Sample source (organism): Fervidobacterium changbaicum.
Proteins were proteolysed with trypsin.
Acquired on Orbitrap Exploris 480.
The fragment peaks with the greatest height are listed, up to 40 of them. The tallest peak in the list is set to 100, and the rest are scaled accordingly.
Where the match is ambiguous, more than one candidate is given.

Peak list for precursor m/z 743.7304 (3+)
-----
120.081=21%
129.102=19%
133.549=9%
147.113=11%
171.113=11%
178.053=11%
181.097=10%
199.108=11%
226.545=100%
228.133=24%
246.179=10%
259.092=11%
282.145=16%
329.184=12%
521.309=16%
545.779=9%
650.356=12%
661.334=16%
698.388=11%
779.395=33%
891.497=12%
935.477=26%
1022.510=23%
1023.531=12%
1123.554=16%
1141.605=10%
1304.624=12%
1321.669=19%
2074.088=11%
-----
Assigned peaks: [(147.113, "y1 +K"), (246.179, "y2 +V"), (521.309, "y4 +FQ"), (650.356, "y5 +E"), (779.395, "y6 +E"), (935.477, "y8 +GV"), (1022.510, "y9 +S"), (1123.554, "y10 +T"), (1321.669, "y12 +PT"), (661.334, "y12 2+"), (228.133, "b2 +LN"), (329.184, "b3 +T"), (698.388, "b7"), (129.102, "y1-H2O"), (1304.624, "y12-NH3"), (891.497, "b9-NH3"), (171.113, "internal PT-CO"), (181.097, "internal PT-H2O"), (199.108, "internal PT"), (259.092, "internal EE"), (120.081, "immonium F")]
Interpretation: LNTALQGPLPTTSGVEEFQVK
Est. probability: 0.99
Alternative assignments: none
Calculated mass: 2228.1689 Da | Error: +0.2 ppm | Bonds covered: 12 of 20 | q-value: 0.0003 | Protein: Peptidase S8 (CBS1_04230, A0ABX5QSD6) | Residues: 463-483 | Neutral mass: 2228.169 Da